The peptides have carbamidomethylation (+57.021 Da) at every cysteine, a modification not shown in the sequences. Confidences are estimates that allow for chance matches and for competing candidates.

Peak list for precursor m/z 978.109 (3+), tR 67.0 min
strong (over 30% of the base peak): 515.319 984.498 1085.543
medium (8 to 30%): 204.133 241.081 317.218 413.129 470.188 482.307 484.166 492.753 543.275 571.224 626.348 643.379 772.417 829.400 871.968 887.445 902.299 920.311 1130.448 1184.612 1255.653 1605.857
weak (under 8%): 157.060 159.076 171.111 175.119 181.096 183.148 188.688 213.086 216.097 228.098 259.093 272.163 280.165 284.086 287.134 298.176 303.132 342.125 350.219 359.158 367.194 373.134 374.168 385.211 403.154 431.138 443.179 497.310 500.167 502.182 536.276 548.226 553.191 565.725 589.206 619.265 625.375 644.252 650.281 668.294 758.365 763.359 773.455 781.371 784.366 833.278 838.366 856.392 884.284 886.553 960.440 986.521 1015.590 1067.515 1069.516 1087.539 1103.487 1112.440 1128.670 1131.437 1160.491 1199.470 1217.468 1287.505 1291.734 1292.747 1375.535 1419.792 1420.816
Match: EEGDASEDSPLSSASSQAVTPDEQPTLGK, 99%
Formula: C119H190N32O54
Share of listed intensity explained: 67%
Bonds covered: 19 of 28
Neutral mass: 2931.305 Da
Fragment assignments: 159.076 -> int(AS), 171.111 -> int(AV), 204.133 -> y2, 213.086 -> int(PD), 216.097 -> int(SQ), 241.081 -> b2-H2O, 259.093 -> b2, 280.165 -> int(SPL-H2O), 287.134 -> int(SQA), 298.176 -> int(SPL), 303.132 -> int(SSQ), 317.218 -> y3, 373.134 -> int(DEQ), 374.168 -> int(ASSQ), 385.211 -> int(SPLS), 413.129 -> b4-H2O, 431.138 -> b4, 443.179 -> int(TPDE), 470.188 -> int(PDEQ), 484.166 -> b5-H2O, 492.753 -> y9++, 497.310 -> y5-H2O, 502.182 -> b5, 515.319 -> y5, 543.275 -> y10++, 589.206 -> b6, 626.348 -> y6-NH3, 643.379 -> y6, 772.417 -> y7, 833.278 -> b8, 887.445 -> y8, 902.299 -> b9-H2O, 920.311 -> b9, 984.498 -> y9, 1085.543 -> y10, 1112.440 -> b11-H2O, 1130.448 -> b11, 1184.612 -> y11, 1199.470 -> b12-H2O, 1217.468 -> b12, 1255.653 -> y12, 1375.535 -> b14
Looks chimeric with: VLHGEQYLELYKPLPR, charge 2, m/z 978.04; its peaks: 175.119 -> y1, 350.219 -> b3, 482.307 -> y4, 886.553 -> y7, 1015.590 -> y8, 1128.670 -> y9, 1291.734 -> y10, 1419.792 -> y11, 1605.857 -> y13

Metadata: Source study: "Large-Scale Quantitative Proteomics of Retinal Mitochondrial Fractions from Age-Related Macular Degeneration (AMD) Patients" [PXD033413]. Sampled organism(s): Homo sapiens. Sample conditions: material: retinal pigment epithelium, organelle-enriched fraction; clinical group: no AMD (Minnesota Grading System stage 1). Proteins were digested with trypsin. For these measurements the instrument was Orbitrap Fusion Lumos.